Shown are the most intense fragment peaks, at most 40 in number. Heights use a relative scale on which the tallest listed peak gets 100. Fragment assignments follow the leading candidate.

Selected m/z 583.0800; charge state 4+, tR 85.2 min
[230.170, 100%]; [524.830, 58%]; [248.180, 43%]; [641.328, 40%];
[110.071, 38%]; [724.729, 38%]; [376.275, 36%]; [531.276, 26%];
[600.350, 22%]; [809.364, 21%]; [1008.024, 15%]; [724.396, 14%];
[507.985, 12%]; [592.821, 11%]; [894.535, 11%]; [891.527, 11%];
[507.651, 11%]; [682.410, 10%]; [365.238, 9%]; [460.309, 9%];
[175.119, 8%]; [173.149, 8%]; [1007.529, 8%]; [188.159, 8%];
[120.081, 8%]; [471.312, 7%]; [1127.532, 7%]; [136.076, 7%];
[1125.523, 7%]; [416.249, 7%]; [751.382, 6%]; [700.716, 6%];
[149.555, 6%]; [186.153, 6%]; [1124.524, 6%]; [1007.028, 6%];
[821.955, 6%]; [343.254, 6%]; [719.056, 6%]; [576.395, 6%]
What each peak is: immonium Y 136.076 | tag ion 230.170 | y1 376.275 | b1 416.249 | y3 2+ 460.309 | y6 3+ 507.651 | y6 3+ isotope 507.985 | y4 2+ 524.830 | b2 531.276 | y8 3+ 600.350 | b6 2+ 641.328 | DYDK(+229.16) internal 751.382 | b4 809.364
Proposed peptides:
- (+229.16)-WDYDK(+229.16)N(+0.98)EWK(+229.16)K(+229.16) (high)
Mods: a TMT 6/10/11-plex tag on the N-terminus, a TMT 6/10/11-plex tag on K5, deamidation on N6, a TMT 6/10/11-plex tag on K9 and a TMT 6/10/11-plex tag on K10
Calculated monoisotopic mass: 2328.2926 Da
Mass error: -0.7 ppm
Explained intensity: 53%
Backbone bonds with an ion: 6 of 9
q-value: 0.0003
Protein's organism: Sus scrofa
Order taken from the database: Y3-D4, K5-N6, W8-K9

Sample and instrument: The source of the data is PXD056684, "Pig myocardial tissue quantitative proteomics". Source organism: Sus scrofa domesticus. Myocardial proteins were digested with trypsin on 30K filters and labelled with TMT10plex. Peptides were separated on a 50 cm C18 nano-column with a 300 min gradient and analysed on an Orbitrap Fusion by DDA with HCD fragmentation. The sample: strain: Large White; material: myocardial tissue. Peptides were generated by digestion with trypsin. Fragmentation: HCD; instrument: Orbitrap Fusion.